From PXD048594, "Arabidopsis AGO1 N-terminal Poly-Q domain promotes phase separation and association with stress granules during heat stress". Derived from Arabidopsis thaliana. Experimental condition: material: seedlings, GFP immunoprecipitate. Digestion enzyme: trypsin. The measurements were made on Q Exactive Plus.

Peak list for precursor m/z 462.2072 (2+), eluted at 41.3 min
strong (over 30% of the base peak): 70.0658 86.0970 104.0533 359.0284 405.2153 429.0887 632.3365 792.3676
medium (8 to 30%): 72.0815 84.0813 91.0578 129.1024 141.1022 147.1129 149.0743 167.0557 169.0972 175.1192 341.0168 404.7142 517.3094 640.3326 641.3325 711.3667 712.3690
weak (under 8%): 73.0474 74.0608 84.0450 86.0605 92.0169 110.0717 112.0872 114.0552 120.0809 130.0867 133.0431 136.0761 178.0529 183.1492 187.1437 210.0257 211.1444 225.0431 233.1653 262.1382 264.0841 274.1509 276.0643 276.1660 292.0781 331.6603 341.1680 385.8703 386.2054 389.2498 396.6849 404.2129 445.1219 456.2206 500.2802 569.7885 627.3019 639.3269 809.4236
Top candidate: MC(cam)DQLTR
How sure: 99%
Modified residues: carbamidomethylation on C2
Molecular formula: C35H62N12O13S2
Bond coverage: 6 of 6
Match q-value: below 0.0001
Precursor neutral mass: 922.400 Da
Order not fixed by the main ion series: none
Labelled peaks:
175.1192,y1
276.1660,y2
389.2498,y3
517.3094,y4
632.3365,y5
792.3676,y6
396.6849,y6++
292.0781,b2
500.2802,y4-NH3
264.0841,a2
74.0608,imm(T)
84.0450,imm(Q-NH3)
86.0970,imm(L/I)
104.0533,imm(M)
112.0872,imm(R-NH3)
133.0431,imm(C(cam))